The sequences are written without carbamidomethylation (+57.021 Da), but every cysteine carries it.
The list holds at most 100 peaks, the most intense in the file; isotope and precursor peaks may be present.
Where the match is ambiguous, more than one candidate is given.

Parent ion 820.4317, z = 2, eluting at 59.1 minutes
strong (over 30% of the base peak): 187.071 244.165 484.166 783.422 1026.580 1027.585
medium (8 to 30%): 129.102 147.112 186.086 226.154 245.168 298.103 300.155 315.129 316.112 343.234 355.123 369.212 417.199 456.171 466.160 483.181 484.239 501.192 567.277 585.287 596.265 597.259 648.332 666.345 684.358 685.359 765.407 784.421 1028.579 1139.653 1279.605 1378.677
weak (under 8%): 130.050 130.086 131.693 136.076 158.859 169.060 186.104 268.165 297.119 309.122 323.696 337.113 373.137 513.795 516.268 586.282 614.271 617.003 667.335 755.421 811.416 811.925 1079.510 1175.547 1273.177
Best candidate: QGEGELPGLTDTVVPK
Chance of being right: 90%
Other candidates: none found
Theoretical neutral mass: 1638.8465 Da | Mass error: +1.5 ppm | Share of listed intensity explained: 70% | Source protein: 40S ribosomal protein S6 (ASPBRDRAFT_43844, A0A1L9UH88) | Position in protein: 54-69 | Species: Aspergillus brasiliensis | Observed mass: 1638.849 Da
Fragment matches: 147.112 y1; 244.165 y2; 343.234 y3; 1026.580 y10; 513.795 y10 2+; 1139.653 y11; 186.086 b2; 315.129 b3; 501.192 b5; 614.271 b6; 129.102 y1-H2O; 130.086 y1-NH3; 226.154 y2-H2O; 169.060 b2-NH3; 297.119 b3-H2O; 298.103 b3-NH3; 355.123 b4-NH3; 483.181 b5-H2O; 484.166 b5-NH3; 596.265 b6-H2O; 1079.510 b11-H2O; 1279.605 b13-H2O; 1378.677 b14-H2O; 586.282 a6; 811.416 precursor-H2O 2+; 187.071 internal GE; 268.165 internal LPG; 300.155 internal GEL; 316.112 internal EGE; 369.212 internal PGLT; 417.199 internal TDTV; 484.239 internal PGLTD; 585.287 internal PGLTDT; 245.168 y2 isotope; 811.925 precursor-H2O 2+ isotope; 1027.585 y10 isotope

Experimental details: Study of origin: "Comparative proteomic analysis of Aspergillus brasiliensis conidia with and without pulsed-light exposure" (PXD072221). Biological source: Aspergillus brasiliensis CBS 101740. Experimental condition: strain: CBS 101740; material: conidia; treatment: pulsed light; dose: 1.24 J/cm2. Proteolysis was carried out with trypsin. Instrument: Q Exactive HF.